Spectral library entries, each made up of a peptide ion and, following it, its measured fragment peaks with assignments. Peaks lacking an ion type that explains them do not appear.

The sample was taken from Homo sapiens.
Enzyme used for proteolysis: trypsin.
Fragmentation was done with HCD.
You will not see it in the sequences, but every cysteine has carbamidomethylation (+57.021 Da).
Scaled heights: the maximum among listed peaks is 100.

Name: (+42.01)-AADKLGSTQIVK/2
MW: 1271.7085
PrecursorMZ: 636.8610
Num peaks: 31
101.071 10 Imm-Q
129.102 71 y1-18
130.086 23 y1-17
147.113 56 y1
157.097 21 a2
167.081 57 b2-18
171.112 13 internal LG
185.092 14 b2
244.130 27 internal DK
246.181 36 y2
300.121 13 b3
359.266 9 y3
374.168 7 internal GSTQ
410.206 9 b4-18
428.217 12 b4
457.738 8 b9(2+)
487.305 16 y9(2+)
523.283 17 b5-18
541.296 22 b5
544.821 8 y10(2+)
580.340 10 y11(2+)
627.856 71 precursor-18(2+)
675.413 9 y6
732.425 100 y7
845.509 76 y8
896.460 12 b9-18
914.462 22 b9
1027.556 17 b10
1088.637 35 y10
1126.630 7 b11
1159.690 6 y11
ID confidence: 0.99

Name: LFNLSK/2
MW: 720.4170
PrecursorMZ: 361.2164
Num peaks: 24
120.081 91 Imm-F
129.102 23 y1-18
130.087 8 y1-17
147.113 16 y1
183.114 2 internal LS-18
200.140 18 internal NL-28
201.123 2 internal LS
216.134 18 y2-18
217.118 2 y2-17
228.134 29 internal NL
233.165 91 a2
234.145 75 y2
261.160 10 b2
262.118 37 internal FN
297.156 2 internal NLS-18
315.166 6 internal NLS
329.218 2 y3-18
347.229 28 y3
375.203 13 b3
443.260 3 y4-18
444.246 25 y4-17
461.272 81 y4
591.317 7 y5-17
608.340 100 y5
ID confidence: 0.99

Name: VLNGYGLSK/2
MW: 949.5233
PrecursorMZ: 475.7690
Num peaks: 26
129.102 3 y1-18
130.086 1 y1-17
136.076 3 Imm-Y
147.113 2 y1
172.072 2 internal NG
185.165 66 a2
213.160 20 b2
216.135 1 y2-18
228.134 3 internal LN
234.145 10 y2
278.113 2 internal GYG
327.203 1 b3
335.134 4 internal NGY
347.229 4 y3
392.156 6 internal NGYG
404.250 14 y4
417.720 1 y8-17(2+)
426.234 1 y8(2+)
567.314 7 y5
624.335 25 y6
720.369 3 y7-18
721.351 18 y7-17
738.377 100 y7
833.454 1 y8-18
834.434 6 y8-17
851.461 25 y8
ID confidence: 0.99

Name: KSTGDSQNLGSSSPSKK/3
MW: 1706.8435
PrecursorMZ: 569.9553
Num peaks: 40
129.102 31 y1-18
147.113 6 y1
175.071 3 internal SS
185.092 4 internal SP
198.124 4 b2-18
200.140 6 internal NL-28
216.134 9 b2
228.135 3 internal NL
272.124 7 internal SSP
273.667 3 y5(2+)
275.208 6 y2
313.187 28 internal PSK
317.183 4 b3
343.659 3 b7-18(2+)
361.136 3 internal STGD
389.208 6 y8(2+)
401.171 7 b8-17(2+)
409.684 6 b8(2+)
445.750 3 y9(2+)
459.292 42 y4
471.221 3 b5-18
486.224 3 b10-17(2+)
489.228 15 b5
546.322 13 y5
558.251 5 b6-18
576.259 11 b6
633.357 20 y6
686.307 5 b7-18
687.290 4 b7-17
704.320 27 b7
720.388 22 y7
759.398 10 y8-18
777.409 100 y8
781.864 4 y16-17(2+)
790.371 4 y16(2+)
800.353 6 b8-18
801.337 16 b8-17
818.362 60 b8
890.492 11 y9
1004.526 6 y10
ID confidence: 0.99

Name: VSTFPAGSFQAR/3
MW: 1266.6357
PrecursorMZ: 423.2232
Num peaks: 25
120.082 100 Imm-F
158.094 11 y1-17
159.114 17 a2
169.099 24 b2-18
175.121 34 y1
187.110 15 b2
226.120 9 internal PAG
229.132 7 y2-17
246.158 32 y2
270.147 32 b3-18
356.207 9 y3-18
357.190 18 y3-17
374.218 60 y3
407.232 10 a4
408.215 25 y8-18(2+)
417.218 33 y8(2+)
435.228 17 b4
521.288 56 y4
608.321 21 y5
647.333 25 y6-18
665.342 84 y6
718.370 27 y7-18
736.381 31 y7
815.425 20 y8-18
833.435 14 y8
ID confidence: 0.99

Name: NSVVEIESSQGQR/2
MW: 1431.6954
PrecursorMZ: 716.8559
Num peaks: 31
102.055 3 Imm-E
171.150 4 internal VV-28
174.088 5 a2
175.119 6 y1
184.072 4 b2-18
199.144 5 internal VV
201.124 2 internal VE-28
202.082 23 b2
229.119 7 internal VE
273.156 13 a3
283.140 26 b3-18
284.125 8 b3-17
301.151 85 b3
328.187 4 internal VVE
360.199 8 y3
400.219 20 b4
488.258 7 y4
511.251 6 b5-18
512.236 3 b5-17
529.262 12 b5
575.291 17 y5
624.338 3 b6-18
642.346 4 b6
662.323 39 y6
773.354 6 y7-18
791.365 67 y7
904.449 62 y8
1015.480 9 y9-18
1033.492 96 y9
1132.560 100 y10
1231.628 11 y11
ID confidence: 0.99